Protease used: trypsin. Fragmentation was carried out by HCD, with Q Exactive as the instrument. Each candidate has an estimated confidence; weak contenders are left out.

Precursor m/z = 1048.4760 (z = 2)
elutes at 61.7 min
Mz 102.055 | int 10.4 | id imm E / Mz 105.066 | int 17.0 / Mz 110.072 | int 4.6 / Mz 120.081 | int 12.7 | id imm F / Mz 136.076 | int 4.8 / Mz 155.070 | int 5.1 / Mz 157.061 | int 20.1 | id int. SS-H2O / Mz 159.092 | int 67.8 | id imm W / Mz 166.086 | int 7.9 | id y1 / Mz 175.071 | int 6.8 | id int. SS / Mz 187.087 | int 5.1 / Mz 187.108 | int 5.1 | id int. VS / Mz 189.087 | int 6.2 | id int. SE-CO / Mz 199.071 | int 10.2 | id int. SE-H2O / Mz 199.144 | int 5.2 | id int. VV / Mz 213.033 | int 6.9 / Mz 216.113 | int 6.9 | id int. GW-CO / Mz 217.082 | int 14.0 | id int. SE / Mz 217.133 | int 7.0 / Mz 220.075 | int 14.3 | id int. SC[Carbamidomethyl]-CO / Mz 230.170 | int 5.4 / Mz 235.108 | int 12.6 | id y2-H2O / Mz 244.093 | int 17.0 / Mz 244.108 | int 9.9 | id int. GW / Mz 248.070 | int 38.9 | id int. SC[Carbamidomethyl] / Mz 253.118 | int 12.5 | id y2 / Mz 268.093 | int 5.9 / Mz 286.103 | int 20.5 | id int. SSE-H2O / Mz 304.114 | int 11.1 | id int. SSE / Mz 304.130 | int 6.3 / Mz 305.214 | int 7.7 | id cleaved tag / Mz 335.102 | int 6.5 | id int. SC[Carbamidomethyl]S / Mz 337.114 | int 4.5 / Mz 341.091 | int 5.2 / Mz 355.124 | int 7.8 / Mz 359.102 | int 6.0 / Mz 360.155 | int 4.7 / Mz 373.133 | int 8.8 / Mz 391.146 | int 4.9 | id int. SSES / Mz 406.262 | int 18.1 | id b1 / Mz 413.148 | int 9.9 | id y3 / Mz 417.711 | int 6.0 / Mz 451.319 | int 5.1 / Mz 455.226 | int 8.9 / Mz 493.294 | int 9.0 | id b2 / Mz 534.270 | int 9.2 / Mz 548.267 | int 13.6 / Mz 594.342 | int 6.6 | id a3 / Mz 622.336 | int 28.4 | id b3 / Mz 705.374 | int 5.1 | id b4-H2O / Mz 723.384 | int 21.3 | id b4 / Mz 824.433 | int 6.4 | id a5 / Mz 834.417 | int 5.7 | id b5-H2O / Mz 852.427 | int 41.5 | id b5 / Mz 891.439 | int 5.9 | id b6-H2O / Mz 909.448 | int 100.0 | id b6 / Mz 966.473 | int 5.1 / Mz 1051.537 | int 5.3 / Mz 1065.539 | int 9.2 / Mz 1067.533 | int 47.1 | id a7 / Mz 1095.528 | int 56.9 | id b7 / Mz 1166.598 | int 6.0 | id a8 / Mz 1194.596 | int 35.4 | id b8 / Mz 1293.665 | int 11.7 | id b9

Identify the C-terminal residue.
Phenylalanine, i.e. F.

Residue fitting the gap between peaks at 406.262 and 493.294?
The spacing comes out at 87.032. That corresponds to serine (S), residue mass 87.032.

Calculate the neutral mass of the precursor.
2094.937 Da; that is (m/z − 1.00728) times 2.

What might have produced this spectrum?
[TMTpro]-TSETEGWVVSSESC[Carbamidomethyl]SF [near certain]

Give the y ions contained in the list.
y1, y2 and y3.

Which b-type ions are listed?
b1, b2, b3, b4, b5, b6, b7, b8 and b9.

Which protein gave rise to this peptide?
Amidophosphoribosyltransferase (PPAT, Q06203), residues 224 to 239.